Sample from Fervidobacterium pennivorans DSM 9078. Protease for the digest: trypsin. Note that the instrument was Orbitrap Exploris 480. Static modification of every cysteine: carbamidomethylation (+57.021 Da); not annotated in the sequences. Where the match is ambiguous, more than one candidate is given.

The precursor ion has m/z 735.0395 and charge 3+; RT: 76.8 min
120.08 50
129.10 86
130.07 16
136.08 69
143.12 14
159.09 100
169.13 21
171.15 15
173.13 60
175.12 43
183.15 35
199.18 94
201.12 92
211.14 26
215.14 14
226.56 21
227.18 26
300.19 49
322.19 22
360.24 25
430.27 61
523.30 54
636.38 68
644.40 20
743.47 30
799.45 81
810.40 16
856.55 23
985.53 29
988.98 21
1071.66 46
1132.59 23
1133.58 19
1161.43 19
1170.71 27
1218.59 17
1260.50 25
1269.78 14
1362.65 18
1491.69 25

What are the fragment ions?
175.12,y1+ +R
360.24,y3+ +GK
523.30,y4+ +Y
636.38,y5+ +L
799.45,y6+ +Y
985.53,y7+ +W
1132.59,y8+ +F
1362.65,y10+ +DD
1491.69,y11+ +E
810.40,y12++ +K
988.98,y15++ +EDL
227.18,b2+ +II
1218.59,b10+
199.18,a2+
120.08,imm(F)
136.08,imm(Y)
159.09,imm(W)

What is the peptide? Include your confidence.
IIEDLKEDDFWYLYGKR (firm)
Apparently also in the isolation window: TVVVSQIVTLPSVK/2 at m/z 735.45, with b2+ 201.12, b3+ 300.19, y4+ 430.27, y6+ 644.40, y7+ 743.47, y8+ 856.55, y11+ 1170.71, y12+ 1269.78